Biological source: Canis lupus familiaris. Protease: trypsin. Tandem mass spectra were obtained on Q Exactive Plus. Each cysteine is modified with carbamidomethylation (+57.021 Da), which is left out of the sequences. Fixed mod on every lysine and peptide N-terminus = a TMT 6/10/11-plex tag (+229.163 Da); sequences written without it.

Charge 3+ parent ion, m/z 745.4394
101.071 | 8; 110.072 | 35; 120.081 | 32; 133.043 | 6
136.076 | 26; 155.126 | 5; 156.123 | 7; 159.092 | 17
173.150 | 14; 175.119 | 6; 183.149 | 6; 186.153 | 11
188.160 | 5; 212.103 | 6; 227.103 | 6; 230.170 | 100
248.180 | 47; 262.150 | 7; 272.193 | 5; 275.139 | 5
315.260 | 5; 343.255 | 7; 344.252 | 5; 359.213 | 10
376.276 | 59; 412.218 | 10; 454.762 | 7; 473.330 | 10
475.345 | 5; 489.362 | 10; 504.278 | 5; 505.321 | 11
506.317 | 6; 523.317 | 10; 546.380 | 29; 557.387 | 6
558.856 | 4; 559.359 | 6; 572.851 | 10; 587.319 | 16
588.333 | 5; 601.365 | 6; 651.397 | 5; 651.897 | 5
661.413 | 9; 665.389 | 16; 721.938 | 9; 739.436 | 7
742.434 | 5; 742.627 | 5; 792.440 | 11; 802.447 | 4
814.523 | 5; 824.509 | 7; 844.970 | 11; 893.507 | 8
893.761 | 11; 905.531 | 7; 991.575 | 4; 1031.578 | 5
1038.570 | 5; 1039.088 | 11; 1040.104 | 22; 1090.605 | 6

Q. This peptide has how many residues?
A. Residue count: 14.

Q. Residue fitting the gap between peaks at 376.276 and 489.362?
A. Between the peaks lies a gap of 113.086, matching leucine or isoleucine (L/I), for which the residue mass is 113.084.

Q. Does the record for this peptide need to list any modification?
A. No, nothing to report.

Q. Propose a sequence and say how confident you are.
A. EIDKTVGQLMDGLK
How sure: very strong
Next best: nothing close

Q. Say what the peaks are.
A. Q immonium = 101.071, tag ion = 230.170, b1 = 359.213, y1 = 376.276, y2 = 489.362, b5²⁺ = 523.317, y3 = 546.380, b6²⁺ = 572.851, b3 = 587.319, b7²⁺ = 601.365, y4 = 661.413, b8²⁺ = 665.389, b9²⁺ = 721.938, parent-H2O³⁺ = 739.436, y5 = 792.440, y11²⁺ = 824.509, b11²⁺ = 844.970, y6 = 905.531, y8 = 1090.605

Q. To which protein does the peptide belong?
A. Autotaxin (ENPP2, A0A8C0YTW1), residues 478 to 491.

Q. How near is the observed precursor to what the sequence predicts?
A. From the calculated m/z, 745.4393, an error of +0.1 ppm follows.

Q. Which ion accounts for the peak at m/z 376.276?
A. Ion y1 is the peak at m/z 376.276: the last residue (K), charge 1+.

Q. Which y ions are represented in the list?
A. y1, y2, y3, y4, y5, y6, y8 and y11.